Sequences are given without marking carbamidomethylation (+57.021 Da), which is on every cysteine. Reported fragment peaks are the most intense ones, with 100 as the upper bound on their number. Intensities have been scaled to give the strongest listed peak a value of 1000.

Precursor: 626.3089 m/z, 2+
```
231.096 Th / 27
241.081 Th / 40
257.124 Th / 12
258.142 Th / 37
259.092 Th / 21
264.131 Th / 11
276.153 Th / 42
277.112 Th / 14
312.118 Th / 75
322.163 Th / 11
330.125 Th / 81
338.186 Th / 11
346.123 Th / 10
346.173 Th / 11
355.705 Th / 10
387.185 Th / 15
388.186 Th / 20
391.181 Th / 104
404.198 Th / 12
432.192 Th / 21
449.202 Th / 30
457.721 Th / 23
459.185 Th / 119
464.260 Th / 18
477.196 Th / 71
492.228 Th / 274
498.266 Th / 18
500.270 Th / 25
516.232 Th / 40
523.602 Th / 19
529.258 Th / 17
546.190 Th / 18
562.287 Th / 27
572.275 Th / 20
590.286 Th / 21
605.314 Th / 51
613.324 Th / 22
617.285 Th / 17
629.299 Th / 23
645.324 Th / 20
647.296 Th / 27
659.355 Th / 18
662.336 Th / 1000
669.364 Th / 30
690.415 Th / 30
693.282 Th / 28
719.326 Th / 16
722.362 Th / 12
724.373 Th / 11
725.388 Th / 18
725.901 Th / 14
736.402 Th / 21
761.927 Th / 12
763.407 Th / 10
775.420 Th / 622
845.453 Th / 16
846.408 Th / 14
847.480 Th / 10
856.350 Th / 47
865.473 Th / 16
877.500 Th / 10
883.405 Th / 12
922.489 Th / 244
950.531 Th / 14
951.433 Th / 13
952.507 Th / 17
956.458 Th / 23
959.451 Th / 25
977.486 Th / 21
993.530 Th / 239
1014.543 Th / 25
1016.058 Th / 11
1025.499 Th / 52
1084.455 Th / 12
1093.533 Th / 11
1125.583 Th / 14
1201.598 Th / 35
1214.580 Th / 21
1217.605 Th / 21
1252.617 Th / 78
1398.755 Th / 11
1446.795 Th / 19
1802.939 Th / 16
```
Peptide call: EEAFLGITDEK
Estimated confidence: almost certain, 99%
Molecular formula: C55H86N12O21; Calculated mass: 1250.6030 Da; Mass error: +0.2 ppm; Cleavages seen: 8 of 10; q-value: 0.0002; Protein's organism: Homo sapiens; Measured neutral mass: 1250.603 Da
Fragment matches:
| m/z | ion |
|---|---|
| 231.096 | a2 |
| 241.081 | b2-H2O |
| 258.142 | y2-H2O |
| 259.092 | b2 |
| 276.153 | y2 |
| 312.118 | b3-H2O |
| 330.125 | b3 |
| 346.123 | int TDE |
| 387.185 | int GITD |
| 391.181 | y3 |
| 449.202 | a4 |
| 459.185 | b4-H2O |
| 477.196 | b4 |
| 492.228 | y4 |
| 562.287 | a5 |
| 572.275 | b5-H2O |
| 590.286 | b5 |
| 605.314 | y5 |
| 629.299 | b6-H2O |
| 647.296 | b6 |
| 662.336 | y6 |
| 775.420 | y7 |
| 922.489 | y8 |
| 993.530 | y9 |

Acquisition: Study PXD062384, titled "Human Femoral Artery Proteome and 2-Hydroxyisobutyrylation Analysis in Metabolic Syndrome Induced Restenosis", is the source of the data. Organism: Homo sapiens. Proteins were digested with trypsin. Run on timsTOF Pro. Charge deconvolution was applied to those fragments whose charge was readable.